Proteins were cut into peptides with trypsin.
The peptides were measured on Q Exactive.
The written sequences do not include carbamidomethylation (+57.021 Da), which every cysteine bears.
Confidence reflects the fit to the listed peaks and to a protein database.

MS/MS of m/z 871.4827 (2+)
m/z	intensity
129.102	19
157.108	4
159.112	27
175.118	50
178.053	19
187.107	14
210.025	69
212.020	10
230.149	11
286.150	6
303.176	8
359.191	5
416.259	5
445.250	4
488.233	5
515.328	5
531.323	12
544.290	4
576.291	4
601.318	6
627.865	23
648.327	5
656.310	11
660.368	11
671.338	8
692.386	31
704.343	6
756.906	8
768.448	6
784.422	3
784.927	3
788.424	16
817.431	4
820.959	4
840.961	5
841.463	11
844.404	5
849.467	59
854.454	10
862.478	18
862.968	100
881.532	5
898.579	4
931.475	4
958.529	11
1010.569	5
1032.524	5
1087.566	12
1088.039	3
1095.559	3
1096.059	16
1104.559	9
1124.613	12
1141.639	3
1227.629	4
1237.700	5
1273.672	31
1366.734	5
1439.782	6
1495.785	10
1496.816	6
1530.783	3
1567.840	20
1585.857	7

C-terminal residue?
The residue is arginine (R).

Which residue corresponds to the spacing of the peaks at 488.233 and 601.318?
Measured gap 113.085 versus residue mass 113.084: a match to leucine or isoleucine (L/I).

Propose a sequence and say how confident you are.
* TKEEINELNRVIQR [0.99]

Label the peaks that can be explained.
157.11 → y1-H2O
175.12 → y1
230.15 → b2
286.15 → y2-NH3
303.18 → y2
359.19 → b3
416.26 → y3
488.23 → b4
515.33 → y4
601.32 → b5
627.87 → y10 2+
692.39 → y11 2+
756.91 → y12 2+
768.45 → y6-NH3
784.42 → b13 2+
784.93 → b13 2+ 13C
820.96 → y13 2+
844.40 → b7
862.48 → precursor-H2O 2+
862.97 → precursor-NH3 2+
881.53 → y7-NH3
1010.57 → y8-NH3
1124.61 → y9-NH3
1141.64 → y9
1227.63 → b10
1237.70 → y10-NH3
1366.73 → y11-NH3
1439.78 → b12
1495.79 → y12-NH3
1567.84 → b13